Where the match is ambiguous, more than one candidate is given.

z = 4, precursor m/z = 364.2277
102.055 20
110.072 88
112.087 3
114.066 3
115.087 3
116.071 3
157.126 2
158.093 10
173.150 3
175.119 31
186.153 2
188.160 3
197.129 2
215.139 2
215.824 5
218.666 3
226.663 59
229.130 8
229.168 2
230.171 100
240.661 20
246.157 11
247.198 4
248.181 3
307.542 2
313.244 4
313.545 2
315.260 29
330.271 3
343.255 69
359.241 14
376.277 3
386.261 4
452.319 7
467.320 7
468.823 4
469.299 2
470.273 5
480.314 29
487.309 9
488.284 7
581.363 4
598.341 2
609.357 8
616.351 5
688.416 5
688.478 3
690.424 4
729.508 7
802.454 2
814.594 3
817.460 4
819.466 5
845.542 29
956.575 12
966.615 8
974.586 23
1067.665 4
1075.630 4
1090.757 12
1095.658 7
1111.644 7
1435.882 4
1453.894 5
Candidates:
#1 [TMT6plex]-LHEK[TMT6plex]ELAR: 0.99
Chemical formula: C59[13C]8H114N16[15N]2O17
Precursor error: -0.1 ppm
Cleavages seen: 7 of 7
Neutral mass: 1452.882 Da
Residues the ladder does not order: none
Assigned peaks: {"cleaved tag": 230.171, "H immonium": 110.072, "b1": 343.255, "y1": 175.119, "a1": 315.260, "b2": 480.314, "y5": 845.542, "y6": 974.586, "E immonium": 102.055, "b2^2": 240.661, "y3": 359.241, "y6-H2O": 956.575, "y2": 246.157, "y1-NH3": 158.093, "int. EK[TMT6plex]": 487.309, "b3": 609.357, "b4": 966.615, "y2-NH3": 229.130, "y4": 488.284, "a2": 452.319, "b5": 1095.658, "y7": 1111.644, "y4-H2O": 470.273, "int. EK[TMT6plex]E": 616.351, "prec": 1453.894, "a3": 581.363, "a5": 1067.665, "R-NH3 immonium": 112.087, "int. EK[TMT6plex]E-H2O": 598.341, "int. EK[TMT6plex]-H2O": 469.299}

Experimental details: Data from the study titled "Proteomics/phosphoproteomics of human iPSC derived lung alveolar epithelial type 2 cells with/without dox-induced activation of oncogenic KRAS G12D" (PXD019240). The sample is from Homo sapiens. Sample details: strain: iPSC line with NKX2-1 GFP and SFTPC tdTomato reporters; material: iPSC-derived alveolar epithelial type 2 cells; genotype: doxycycline-inducible KRAS G12D in AAVS1; extract: whole proteome; tmt mix: doxycycline vs vehicle. Peptides were produced with trypsin as the protease. Recorded on Q Exactive HF-X. The peak lists were processed by MaxQuant, which moves fragments of known charge to their 1+ m/z.